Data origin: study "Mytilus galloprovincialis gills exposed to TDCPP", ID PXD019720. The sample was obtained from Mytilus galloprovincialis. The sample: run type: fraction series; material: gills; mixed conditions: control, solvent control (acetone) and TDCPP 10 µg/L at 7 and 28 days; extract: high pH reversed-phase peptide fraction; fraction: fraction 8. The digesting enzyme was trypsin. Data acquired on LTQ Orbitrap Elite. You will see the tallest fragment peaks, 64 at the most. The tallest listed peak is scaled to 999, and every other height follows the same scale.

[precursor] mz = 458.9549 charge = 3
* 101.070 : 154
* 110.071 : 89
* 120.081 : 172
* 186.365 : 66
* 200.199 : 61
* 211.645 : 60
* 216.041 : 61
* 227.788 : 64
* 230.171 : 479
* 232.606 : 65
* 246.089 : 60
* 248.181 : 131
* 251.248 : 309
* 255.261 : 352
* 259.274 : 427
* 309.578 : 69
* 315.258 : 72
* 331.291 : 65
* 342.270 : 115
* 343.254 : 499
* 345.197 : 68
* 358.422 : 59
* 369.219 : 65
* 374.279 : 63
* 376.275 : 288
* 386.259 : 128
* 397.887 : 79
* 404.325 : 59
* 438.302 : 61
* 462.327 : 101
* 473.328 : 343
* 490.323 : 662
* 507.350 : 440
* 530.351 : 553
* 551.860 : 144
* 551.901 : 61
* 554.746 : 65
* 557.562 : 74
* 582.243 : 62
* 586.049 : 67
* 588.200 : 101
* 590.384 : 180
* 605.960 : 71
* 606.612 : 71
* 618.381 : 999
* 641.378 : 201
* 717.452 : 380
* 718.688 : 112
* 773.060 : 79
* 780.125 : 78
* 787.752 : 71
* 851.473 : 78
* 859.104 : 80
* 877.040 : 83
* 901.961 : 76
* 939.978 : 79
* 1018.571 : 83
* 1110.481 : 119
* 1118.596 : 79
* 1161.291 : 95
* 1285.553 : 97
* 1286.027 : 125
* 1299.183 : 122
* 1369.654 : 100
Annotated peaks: [(618.38, "b3"), (490.32, "b2"), (530.35, "y3"), (343.25, "b1"), (230.17, "intact tag"), (717.45, "b4"), (473.33, "y2"), (376.28, "y1"), (641.38, "y4-NH3"), (590.38, "a3"), (120.08, "F immonium"), (101.07, "Q immonium"), (462.33, "a2"), (315.26, "a1")]
Best hit: (tmt)-LFQVQGPK(tmt) - secure, 99%
Modifications: a TMT 6/10/11-plex tag on the N-terminus and a TMT 6/10/11-plex tag on K8 | Chemical formula: C59[13C]8H109N13[15N]2O15 | Precursor error: -0.6 ppm | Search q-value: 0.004 | Residues whose order the peaks leave open: none